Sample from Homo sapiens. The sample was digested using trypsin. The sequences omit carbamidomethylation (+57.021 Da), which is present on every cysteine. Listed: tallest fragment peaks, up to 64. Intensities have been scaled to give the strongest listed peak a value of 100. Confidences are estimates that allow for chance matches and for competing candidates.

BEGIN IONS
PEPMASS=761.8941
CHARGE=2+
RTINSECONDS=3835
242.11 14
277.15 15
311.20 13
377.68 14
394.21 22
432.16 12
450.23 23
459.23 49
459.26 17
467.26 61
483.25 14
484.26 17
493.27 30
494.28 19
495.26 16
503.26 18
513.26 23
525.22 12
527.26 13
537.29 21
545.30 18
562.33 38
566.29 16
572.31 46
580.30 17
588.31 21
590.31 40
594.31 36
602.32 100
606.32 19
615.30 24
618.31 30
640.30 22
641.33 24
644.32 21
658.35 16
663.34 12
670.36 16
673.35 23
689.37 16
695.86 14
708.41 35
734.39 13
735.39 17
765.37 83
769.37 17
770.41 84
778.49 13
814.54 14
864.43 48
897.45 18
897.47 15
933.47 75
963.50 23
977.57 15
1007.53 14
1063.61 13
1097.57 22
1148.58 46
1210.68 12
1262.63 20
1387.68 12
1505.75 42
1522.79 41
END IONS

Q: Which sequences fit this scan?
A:
1) FLNGQVVFEAWGR | 99%

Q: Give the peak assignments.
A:
  566.29 y10-NH3 2+
  618.31 y5
  765.37 y6
  864.43 y7
  963.50 y8
  1148.58 y10
  1262.63 y11
  1522.79 precursor

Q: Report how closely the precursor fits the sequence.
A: Computed m/z 761.8937, giving +0.5 ppm error.